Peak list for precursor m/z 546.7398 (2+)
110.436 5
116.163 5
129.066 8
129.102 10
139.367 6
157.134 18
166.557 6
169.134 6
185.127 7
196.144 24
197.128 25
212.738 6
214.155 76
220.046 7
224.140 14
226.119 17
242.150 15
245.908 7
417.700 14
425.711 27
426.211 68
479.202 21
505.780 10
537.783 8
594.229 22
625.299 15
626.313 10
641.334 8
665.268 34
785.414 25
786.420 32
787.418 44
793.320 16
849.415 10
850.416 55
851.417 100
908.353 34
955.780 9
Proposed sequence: ALDQADSGC(+57.02)R (0.99)
Modifications: carbamidomethylation on C9
Calculated monoisotopic mass: 1091.4666 Da
Error: -1.4 ppm
Share of listed intensity explained: 18%
Bond coverage: 5 of 9
Taxon: Homo sapiens
Precursor neutral mass: 1091.465 Da
Order not shown by the fragments: A1-L2, S7-R10
Fragment ions: 908.353 [y8+]; 665.268 [y6+]; 594.229 [y5+]; 479.202 [y4+]; 157.134 [a2+]; 793.320 [y7+]; 185.127 [b2+]

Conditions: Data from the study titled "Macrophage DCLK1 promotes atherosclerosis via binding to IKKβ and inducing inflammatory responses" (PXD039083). The biological material was derived from Homo sapiens. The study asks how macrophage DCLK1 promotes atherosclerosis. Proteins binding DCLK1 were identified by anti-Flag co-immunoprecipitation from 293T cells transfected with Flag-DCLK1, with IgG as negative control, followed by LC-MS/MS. The sample was digested using trypsin. Instrument and fragmentation method: Q Exactive Plus, HCD.